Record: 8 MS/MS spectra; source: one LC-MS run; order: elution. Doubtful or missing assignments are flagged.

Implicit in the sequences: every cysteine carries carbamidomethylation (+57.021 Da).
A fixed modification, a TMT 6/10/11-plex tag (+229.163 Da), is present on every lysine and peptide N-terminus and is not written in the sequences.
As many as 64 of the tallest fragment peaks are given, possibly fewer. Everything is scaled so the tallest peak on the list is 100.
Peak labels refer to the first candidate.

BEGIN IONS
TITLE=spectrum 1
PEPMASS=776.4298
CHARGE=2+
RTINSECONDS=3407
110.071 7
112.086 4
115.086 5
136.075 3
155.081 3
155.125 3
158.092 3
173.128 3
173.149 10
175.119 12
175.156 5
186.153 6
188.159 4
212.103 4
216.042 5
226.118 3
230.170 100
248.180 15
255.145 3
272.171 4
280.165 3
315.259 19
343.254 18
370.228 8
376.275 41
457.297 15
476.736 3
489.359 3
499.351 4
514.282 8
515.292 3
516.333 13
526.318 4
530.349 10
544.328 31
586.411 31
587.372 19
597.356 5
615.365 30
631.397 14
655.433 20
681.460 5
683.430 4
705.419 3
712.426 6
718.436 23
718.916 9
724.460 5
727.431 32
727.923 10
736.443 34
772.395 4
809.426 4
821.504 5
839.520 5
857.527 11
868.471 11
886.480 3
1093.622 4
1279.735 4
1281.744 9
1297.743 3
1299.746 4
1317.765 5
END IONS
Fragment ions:
376.275: y1
489.359: y2
586.411: y3
343.254: b1
457.297: b2
544.328: b3
615.365: b4
655.433: y4-H3PO4
839.520: y6-H3PO4
526.318: b3-H2O
597.356: b4-H2O
868.471: b7-H3PO4
315.259: a1
516.333: a3
587.372: a4
230.170: cleaved tag
First choice: INSAPSS(+79.97)PIK
Assignment confidence: 95%
Chemical formula: C60[13C]8H117N14[15N]2O22P | Backbone bonds with an ion: 7 of 9 | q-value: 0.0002

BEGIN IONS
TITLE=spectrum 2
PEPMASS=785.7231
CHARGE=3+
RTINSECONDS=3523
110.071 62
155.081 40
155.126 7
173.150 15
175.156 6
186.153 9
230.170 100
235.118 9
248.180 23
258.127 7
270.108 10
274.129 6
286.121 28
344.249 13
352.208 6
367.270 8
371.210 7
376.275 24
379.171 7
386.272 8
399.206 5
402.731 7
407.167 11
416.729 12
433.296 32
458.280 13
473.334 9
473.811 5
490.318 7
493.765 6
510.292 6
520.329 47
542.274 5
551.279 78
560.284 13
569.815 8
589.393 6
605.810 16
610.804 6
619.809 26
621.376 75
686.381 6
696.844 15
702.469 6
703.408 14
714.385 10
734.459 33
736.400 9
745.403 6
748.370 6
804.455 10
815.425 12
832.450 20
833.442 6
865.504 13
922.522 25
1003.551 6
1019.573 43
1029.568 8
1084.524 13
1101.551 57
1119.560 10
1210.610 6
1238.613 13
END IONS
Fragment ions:
376.275: y1
433.296: y2
520.329: y3
621.376: y4
734.459: y5
865.504: y6
922.522: y7
1019.573: y8
510.292: y8++
386.272: b1
569.815: y9-H2O++
703.408: b4-H3PO4
352.208: b4-H3PO4++
832.450: b5-H3PO4
416.729: b5-H3PO4++
493.765: b7-H3PO4++
1101.551: b8-H3PO4
551.279: b8-H3PO4++
1238.613: b9-H3PO4
619.809: b9-H3PO4++
696.844: b11-H3PO4++
155.081: internal PG
235.118: internal HP
270.108: internal PGD
286.121: internal PGM
399.206: internal PGML
407.167: internal PGDH
110.071: imm. H
230.170: cleaved tag
First choice: RTFS(+79.97)EPGDHPGMLTSGK
Assignment confidence: 70%
Runners-up: RT(+79.97)FSEPGDHPGMLTSGK (prob. 30%)

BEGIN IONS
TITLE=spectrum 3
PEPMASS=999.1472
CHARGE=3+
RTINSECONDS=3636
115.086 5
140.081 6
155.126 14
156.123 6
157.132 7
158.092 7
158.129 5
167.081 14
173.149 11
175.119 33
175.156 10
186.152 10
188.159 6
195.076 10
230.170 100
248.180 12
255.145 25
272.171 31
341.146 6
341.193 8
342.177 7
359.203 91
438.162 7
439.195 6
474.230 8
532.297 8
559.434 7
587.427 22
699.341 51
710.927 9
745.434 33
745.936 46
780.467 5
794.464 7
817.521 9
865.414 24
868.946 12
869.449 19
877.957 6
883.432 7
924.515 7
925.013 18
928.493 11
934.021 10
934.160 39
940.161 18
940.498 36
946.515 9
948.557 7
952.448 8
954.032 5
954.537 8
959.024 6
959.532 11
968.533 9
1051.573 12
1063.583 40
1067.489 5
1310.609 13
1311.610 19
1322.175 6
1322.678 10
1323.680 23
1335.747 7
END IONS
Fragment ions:
175.119: y1
272.171: y2
359.203: y3
474.230: y4
699.341: y6
587.427: b1
817.521: b3
948.557: b4
1063.583: b5
532.297: b5++
710.927: b6++
158.092: y1-NH3
255.145: y2-NH3
341.193: y3-H2O
342.177: y3-NH3
865.414: y8-H3PO4
952.448: y9-H3PO4
1310.609: y12-H3PO4
745.434: b7-H3PO4++
924.515: b10-H3PO4++
559.434: a1
341.146: internal PQD
230.170: cleaved tag
745.936: b7-H3PO4++ iso1
1311.610: y12-H3PO4 iso1
First choice: KTEMDKS(+79.97)PFNSPS(+79.97)PQDSPR
Assignment confidence: 55%
Runners-up: KTEMDKS(+79.97)PFNS(+79.97)PSPQDSPR (prob. 40%)

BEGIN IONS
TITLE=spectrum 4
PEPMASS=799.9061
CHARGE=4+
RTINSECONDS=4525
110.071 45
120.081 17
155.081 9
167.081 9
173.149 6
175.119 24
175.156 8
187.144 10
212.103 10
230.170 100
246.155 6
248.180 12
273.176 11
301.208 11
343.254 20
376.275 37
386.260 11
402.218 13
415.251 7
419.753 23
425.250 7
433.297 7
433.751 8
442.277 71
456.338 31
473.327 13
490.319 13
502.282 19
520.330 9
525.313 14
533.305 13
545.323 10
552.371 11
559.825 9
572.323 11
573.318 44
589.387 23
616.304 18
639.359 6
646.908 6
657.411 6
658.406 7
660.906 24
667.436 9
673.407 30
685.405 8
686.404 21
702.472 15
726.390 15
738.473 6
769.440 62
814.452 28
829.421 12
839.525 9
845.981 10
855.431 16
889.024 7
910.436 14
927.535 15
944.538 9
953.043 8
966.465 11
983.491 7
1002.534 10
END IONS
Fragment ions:
175.119: y1
442.277: y4
301.208: b1
415.251: b2
502.282: b3
573.318: b4
686.404: b5
425.250: y4-NH3
525.313: y5-H3PO4
639.359: y6-H3PO4
726.390: y7-H3PO4
855.431: y8-H3PO4
983.491: y9-H3PO4
769.440: b6-H3PO4
660.906: b9-H3PO4++
845.981: b13-H3PO4++
953.043: b15-H3PO4++
545.323: a4
658.406: a5
552.371: internal PPK
230.170: cleaved tag
First choice: ANSALT(+79.97)PPKPESGLTLQESNT(+79.97)PGLR
Assignment confidence: 98%
Chemical formula: C126[13C]8H226N34[15N]2O49P2 | Backbone bonds with an ion: 7 of 24

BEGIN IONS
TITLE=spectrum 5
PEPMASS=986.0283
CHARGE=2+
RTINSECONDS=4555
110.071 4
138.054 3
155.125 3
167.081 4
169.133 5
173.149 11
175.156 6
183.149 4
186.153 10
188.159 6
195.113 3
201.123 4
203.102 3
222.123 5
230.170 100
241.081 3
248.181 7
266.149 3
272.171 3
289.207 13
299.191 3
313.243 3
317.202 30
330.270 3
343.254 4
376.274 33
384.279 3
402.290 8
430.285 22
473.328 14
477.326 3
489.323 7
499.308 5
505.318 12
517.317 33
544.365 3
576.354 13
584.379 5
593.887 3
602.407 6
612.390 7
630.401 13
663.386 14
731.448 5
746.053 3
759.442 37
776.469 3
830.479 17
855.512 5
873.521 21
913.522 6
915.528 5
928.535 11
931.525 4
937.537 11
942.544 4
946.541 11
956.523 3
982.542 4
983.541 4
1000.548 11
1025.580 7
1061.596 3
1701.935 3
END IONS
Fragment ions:
376.274: y1
505.318: y2
576.354: y3
663.386: y4
776.469: y5
873.521: y6
317.202: b1
430.285: b2
517.317: b3
630.401: b4
759.442: b5
830.479: b6
931.525: b7
855.512: y6-H2O
942.544: y7-H3PO4
499.308: b3-H2O
612.390: b4-H2O
913.522: b7-H2O
1000.548: b8-H3PO4
289.207: a1
402.290: a2
489.323: a3
602.407: a4
731.448: a5
201.123: internal LS
230.170: cleaved tag
First choice: SLSLEATS(+79.97)PLSAEK
Assignment confidence: 98%
Chemical formula: C77[13C]8H146N17[15N]2O31P | Backbone bonds with an ion: 13 of 13 | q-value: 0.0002

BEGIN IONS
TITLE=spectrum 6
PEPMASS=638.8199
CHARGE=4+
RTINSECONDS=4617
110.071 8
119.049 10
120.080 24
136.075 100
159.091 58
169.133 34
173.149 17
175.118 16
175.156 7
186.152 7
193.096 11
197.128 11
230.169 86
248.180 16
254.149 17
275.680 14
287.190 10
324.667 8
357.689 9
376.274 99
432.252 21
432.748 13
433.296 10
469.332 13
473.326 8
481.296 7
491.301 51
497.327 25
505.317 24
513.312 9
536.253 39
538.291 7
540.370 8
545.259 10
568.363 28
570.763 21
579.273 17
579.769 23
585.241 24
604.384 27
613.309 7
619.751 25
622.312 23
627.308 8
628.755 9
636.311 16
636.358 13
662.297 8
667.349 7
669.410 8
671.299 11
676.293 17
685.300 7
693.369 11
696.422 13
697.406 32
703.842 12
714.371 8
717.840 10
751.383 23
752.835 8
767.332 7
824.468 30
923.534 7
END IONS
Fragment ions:
376.274: y1
491.301: y2
604.384: y3
824.468: y5
923.534: y6
585.241: b9++
628.755: b10++
685.300: b11++
714.371: b5-H3PO4
357.689: b5-H3PO4++
536.253: b9-H3PO4++
579.769: b10-H3PO4++
619.751: b10-H2O++
636.311: b11-H3PO4++
676.293: b11-H2O++
717.840: b12-H3PO4++
254.149: internal PVG
136.075: imm. Y
230.169: cleaved tag
First choice: S(+79.97)DRGSGQGDSLYPVGYLDK
Assignment confidence: 50%
Runners-up: SDRGS(+79.97)GQGDSLYPVGYLDK (prob. 40%)

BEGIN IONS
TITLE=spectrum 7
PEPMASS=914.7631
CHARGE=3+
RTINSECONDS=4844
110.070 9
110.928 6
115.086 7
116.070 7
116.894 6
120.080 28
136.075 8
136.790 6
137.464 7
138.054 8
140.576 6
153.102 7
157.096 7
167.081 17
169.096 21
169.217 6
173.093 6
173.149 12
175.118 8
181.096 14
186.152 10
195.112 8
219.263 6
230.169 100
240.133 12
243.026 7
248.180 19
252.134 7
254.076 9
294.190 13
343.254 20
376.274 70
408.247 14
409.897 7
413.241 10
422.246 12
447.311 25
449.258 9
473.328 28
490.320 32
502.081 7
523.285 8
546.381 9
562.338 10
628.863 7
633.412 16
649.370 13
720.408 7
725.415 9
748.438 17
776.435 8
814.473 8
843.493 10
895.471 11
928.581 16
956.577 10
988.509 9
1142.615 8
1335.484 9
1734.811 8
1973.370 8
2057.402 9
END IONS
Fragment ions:
376.274: y1
447.311: y2
546.381: y3
633.412: y4
748.438: y5
843.493: b5
422.246: b5++
956.577: b6
988.509: y7-H2O
725.415: b4-NH3
413.241: b5-H2O++
928.581: a6
120.080: imm. F
230.169: cleaved tag
First choice: RNLETLPSFS(+79.97)S(+79.97)DEEDSVAK
Assignment confidence: 30%
Runners-up: RNLETLPS(+79.97)FS(+79.97)SDEEDSVAK (prob. 30%); RNLETLPS(+79.97)FSS(+79.97)DEEDSVAK (prob. 25%)

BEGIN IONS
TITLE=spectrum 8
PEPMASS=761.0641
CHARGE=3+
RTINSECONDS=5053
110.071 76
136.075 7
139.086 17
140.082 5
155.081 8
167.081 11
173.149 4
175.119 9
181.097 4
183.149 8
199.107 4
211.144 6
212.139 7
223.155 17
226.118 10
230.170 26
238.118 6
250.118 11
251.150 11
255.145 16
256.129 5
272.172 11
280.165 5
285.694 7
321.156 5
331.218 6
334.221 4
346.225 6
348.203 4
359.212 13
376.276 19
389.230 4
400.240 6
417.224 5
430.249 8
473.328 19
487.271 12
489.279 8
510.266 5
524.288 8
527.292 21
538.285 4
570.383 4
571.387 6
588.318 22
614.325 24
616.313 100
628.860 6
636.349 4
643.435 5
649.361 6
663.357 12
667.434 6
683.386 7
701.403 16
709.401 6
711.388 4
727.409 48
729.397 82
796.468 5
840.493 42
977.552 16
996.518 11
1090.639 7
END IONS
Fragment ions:
175.119: y1
272.172: y2
527.292: y5
614.325: y6
727.409: y7
840.493: y8
977.552: y9
489.279: y9++
1090.639: y10
359.212: b1
430.249: b2
487.271: b3
616.313: b4
729.397: b5
255.145: y2-NH3
510.266: y5-NH3
709.401: y7-H2O
628.860: y12-H3PO4++
711.388: b5-H2O
996.518: b8-H3PO4
331.218: a1
588.318: a4
701.403: a5
155.081: internal PG
181.097: internal PT-H2O
183.149: internal LP-CO
199.107: internal PT
211.144: internal LP
223.155: internal LH-CO
238.118: internal PGT-H2O
251.150: internal LH
256.129: internal PGT
348.203: internal PLH
110.071: imm. H
230.170: cleaved tag
First choice: EAGELPTS(+79.97)PLHLLSPGTPR
Assignment confidence: 95%
Runners-up: EAGELPT(+79.97)SPLHLLSPGTPR (prob. 5%)
Chemical formula: C95[13C]4H163N25[15N]O33P | Backbone bonds with an ion: 13 of 18

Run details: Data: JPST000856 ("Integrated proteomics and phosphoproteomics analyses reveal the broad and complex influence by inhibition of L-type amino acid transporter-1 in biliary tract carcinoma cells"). The biological source of the sample is Homo sapiens. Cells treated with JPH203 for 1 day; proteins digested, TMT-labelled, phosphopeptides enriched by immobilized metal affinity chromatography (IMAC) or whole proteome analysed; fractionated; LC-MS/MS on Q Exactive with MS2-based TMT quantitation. Experimental condition: strain: HuCCT1; material: biliary tract cancer cells; extract: IMAC phosphopeptide enrichment. The protease here was trypsin. Instrument | Q Exactive.